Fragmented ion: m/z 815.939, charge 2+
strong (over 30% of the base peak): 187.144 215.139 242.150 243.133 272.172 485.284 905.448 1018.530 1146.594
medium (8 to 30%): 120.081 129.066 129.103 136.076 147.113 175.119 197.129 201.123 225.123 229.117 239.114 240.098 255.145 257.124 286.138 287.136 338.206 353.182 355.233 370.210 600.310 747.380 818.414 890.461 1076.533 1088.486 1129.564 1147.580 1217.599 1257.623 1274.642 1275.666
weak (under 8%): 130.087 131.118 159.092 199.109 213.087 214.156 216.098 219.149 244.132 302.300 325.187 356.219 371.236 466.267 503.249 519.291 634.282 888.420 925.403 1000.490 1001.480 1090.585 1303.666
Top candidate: ELLQQISAFDNVPR via the M+1 peak [0.90]
Elemental formula: C72H116N20O23
Theoretical neutral mass: 1628.8522 Da
Neutral mass: 1629.863 Da (M+1 peak)
Order taken from the database: E1-L2
What each peak is:
120.081 → imm(F)
175.119 → y_1
197.129 → int. VP
201.123 → int. IS
214.156 → int. LQ-CO
215.139 → a_2
225.123 → b_2-H2O
242.150 → int. LQ
243.133 → b_2
255.145 → y_2-NH3
257.124 → int. QQ
272.172 → y_2
338.206 → b_3-H2O
355.233 → int. LLQ
356.219 → b_3
370.210 → int. LQQ
371.236 → y_3
466.267 → b_4-H2O
485.284 → y_4
600.310 → y_5
747.380 → y_6
818.414 → y_7
888.420 → y_8-NH3
905.448 → y_8
1018.530 → y_9
1129.564 → y_10-NH3
1146.594 → y_10
1257.623 → y_11-NH3
1274.642 → y_11

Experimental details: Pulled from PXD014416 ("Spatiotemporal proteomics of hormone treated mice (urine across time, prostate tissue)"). The sample comes from Mus musculus. Sample conditions: material: prostate; treatment: untreated; time: 8 weeks. The peptides come from proteins digested with trypsin. Spectra were recorded on Q Exactive using HCD fragmentation.